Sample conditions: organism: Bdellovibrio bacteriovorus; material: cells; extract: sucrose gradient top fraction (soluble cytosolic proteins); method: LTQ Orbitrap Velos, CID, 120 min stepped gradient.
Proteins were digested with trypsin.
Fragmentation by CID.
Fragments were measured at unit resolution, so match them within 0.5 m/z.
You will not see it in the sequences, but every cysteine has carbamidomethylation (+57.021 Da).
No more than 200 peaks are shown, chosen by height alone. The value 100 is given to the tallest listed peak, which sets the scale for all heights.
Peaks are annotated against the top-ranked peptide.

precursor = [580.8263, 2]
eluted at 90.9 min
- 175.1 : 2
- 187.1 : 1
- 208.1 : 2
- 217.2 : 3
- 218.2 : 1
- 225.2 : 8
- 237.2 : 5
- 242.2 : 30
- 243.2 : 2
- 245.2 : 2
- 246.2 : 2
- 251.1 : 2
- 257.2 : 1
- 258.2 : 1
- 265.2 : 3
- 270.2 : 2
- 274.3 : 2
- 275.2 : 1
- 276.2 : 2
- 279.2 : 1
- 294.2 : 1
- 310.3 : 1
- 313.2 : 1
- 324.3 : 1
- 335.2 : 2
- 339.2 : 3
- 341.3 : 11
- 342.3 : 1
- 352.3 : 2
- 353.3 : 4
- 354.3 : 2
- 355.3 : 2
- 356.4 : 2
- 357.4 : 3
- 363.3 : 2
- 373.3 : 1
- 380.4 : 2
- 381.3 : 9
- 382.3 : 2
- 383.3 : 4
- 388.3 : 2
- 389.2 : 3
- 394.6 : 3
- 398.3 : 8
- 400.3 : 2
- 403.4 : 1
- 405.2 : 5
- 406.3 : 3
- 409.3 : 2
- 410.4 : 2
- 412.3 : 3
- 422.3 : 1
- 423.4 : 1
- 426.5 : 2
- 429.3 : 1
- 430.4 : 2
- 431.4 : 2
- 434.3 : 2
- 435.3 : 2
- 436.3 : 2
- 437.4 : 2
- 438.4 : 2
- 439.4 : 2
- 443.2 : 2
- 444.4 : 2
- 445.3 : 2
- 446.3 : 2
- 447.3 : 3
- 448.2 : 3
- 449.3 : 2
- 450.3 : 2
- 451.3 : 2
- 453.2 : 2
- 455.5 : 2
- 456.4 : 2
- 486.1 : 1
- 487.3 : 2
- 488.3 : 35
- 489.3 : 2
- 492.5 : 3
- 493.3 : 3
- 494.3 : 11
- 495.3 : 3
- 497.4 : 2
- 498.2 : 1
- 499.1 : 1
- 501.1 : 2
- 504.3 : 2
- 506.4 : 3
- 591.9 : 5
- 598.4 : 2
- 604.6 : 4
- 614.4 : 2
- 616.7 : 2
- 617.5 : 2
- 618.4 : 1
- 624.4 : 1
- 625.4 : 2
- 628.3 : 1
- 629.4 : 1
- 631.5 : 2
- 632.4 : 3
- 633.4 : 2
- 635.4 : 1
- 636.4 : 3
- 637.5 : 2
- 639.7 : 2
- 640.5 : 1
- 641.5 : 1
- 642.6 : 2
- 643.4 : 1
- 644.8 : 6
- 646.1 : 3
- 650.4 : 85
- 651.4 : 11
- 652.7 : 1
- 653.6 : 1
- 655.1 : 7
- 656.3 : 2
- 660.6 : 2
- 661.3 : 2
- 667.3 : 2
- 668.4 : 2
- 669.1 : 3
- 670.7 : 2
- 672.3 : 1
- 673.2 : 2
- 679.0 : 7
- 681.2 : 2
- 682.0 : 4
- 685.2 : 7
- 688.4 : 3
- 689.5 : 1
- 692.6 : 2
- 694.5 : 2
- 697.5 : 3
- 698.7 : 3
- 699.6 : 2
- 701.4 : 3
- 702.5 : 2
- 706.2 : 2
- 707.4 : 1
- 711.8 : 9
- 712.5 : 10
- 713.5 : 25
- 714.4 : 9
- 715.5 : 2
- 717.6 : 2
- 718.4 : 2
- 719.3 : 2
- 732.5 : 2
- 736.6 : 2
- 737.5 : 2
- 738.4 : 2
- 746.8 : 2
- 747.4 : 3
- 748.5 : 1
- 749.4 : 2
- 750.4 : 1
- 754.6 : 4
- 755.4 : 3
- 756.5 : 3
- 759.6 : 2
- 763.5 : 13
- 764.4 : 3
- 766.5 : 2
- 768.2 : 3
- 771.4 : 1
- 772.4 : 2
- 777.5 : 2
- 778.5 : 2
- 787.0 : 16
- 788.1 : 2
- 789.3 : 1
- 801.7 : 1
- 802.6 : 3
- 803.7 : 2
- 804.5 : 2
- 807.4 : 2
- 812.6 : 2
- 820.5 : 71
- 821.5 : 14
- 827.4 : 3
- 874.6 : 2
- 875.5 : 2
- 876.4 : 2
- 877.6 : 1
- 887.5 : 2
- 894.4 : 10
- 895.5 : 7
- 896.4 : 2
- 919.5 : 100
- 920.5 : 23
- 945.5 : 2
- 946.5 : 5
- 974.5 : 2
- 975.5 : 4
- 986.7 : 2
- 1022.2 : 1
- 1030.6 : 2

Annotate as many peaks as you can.
y2 at 274.3; y3 at 405.2; y6 at 650.4; y7 at 763.5; y8 at 820.5; y9 at 919.5; b2 at 242.2; b3 at 341.3; b4 at 398.3; b2-17 at 225.2; b4-17 at 381.3; b5-17 at 494.3; b4-17 isotope at 382.3; b5-17 isotope at 495.3; y6 isotope at 651.4; y7 isotope at 764.4; y8 isotope at 821.5; y9 isotope at 920.5

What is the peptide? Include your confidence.
IQVGISSAMVR [very high]

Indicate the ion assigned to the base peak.
m/z 919.5 is identified as y9, representing the last 9 residues (VGISSAMVR), charge 1+.

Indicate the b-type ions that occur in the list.
b2, b3 and b4.